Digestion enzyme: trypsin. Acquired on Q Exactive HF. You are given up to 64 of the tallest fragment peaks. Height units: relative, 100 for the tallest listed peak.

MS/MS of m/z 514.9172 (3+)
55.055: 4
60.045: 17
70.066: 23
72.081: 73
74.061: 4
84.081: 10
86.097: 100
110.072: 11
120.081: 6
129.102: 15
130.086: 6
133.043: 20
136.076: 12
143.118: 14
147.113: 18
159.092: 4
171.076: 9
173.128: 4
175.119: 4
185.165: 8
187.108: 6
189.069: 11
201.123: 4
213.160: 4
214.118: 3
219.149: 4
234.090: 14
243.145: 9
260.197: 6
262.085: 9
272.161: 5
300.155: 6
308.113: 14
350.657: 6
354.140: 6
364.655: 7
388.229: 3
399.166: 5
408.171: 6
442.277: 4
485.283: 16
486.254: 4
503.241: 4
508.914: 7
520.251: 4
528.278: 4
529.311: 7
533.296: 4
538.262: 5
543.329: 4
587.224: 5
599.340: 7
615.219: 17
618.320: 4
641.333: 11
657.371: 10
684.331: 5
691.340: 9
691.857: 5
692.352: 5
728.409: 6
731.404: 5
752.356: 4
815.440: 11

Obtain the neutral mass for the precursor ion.
1541.730 Da, i.e. (m/z − 1.00728) × 3.

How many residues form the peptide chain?
14 residues in total.

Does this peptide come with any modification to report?
Yes. The peptide carries the following: carbamidomethylation on C1.

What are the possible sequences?
C(+57.02)TTDHISAGGPWLK
Confidence: very strong

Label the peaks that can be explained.
immonium S (60.045) | immonium P (70.066) | y1++ (74.061) | immonium K-NH3 (84.081) | immonium L/I (86.097) | immonium H (110.072) | y1-H2O (129.102) | y1-NH3 (130.086) | a1 (133.043) | y1 (147.113) | immonium W (159.092) | int IS-CO (173.128) | int IS (201.123) | a2 (234.090) | y2 (260.197) | b2 (262.085) | int ISA (272.161) | b5++ (308.113) | int TDH (354.140) | b6++ (364.655) | b7-H2O++ (399.166) | b7++ (408.171) | precursor-H2O+++ (508.914) | y10++ (533.296) | y4 (543.329) | a5 (587.224) | b5 (615.219) | y12++ (641.333) | y6 (657.371) | y13++ (691.857) | y7 (728.409) | y8 (815.440)
Another precursor seems to contribute: KLEDISPSTHNMDVPNVR/4 at m/z 513.76, with y1 (175.119) | y3 (388.229) | y4 (485.283) | b4 (486.254) | b5 (599.340)